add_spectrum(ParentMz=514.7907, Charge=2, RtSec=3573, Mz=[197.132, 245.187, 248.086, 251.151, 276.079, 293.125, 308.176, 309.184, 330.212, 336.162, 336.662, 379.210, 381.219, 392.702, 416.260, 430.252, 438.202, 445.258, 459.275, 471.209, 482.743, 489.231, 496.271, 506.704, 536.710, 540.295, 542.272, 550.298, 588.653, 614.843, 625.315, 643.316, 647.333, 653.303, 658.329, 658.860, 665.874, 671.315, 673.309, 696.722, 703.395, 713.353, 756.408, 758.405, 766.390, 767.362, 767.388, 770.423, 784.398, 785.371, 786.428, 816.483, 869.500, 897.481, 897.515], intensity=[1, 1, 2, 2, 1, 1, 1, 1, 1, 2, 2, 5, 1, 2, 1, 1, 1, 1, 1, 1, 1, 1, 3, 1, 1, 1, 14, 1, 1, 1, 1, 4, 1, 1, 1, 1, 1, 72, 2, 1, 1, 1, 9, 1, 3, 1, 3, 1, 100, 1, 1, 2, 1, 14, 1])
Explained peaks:
245.19  y2
251.15  b2
308.18  b3
379.21  b4
542.27  b5
671.32  b6
336.16  b6^2+
784.40  b7
392.70  b7^2+
897.48  b8
703.40  y6-H2O
653.30  b6-H2O
766.39  b7-H2O
756.41  a7
Sequence: HLGAYELLL
Certainty: confident
Not ruled out: -
Monoisotopic mass: 1027.5702 Da
Backbone bonds with an ion: 7 of 8
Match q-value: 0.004
Source protein: Inter-alpha-trypsin inhibitor heavy chain H4 (ITIH4, Q3T052)
Residues: 154-162
Organism: Bos taurus
Neutral mass: 1027.567 Da
Order taken from the database: H1-L2

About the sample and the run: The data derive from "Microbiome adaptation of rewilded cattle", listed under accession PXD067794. The biological source of the sample is Bos taurus. The study examines the gut microbiome of a herd of rewilded cattle foraging on forest plants, grasses and seaweeds, using metagenomics, metaproteomics and plant DNA sequencing. Faecal samples from one collection period were analysed by metaproteomics to see which forages are digested and how microbial functions look. Recorded for this sample: material: feces; setting: rewilded free-ranging herd, forest and coastal foraging; extract: microbial cell protein, in-gel tryptic digest. Digestion protease: trypsin. Data were collected on timsTOF Pro.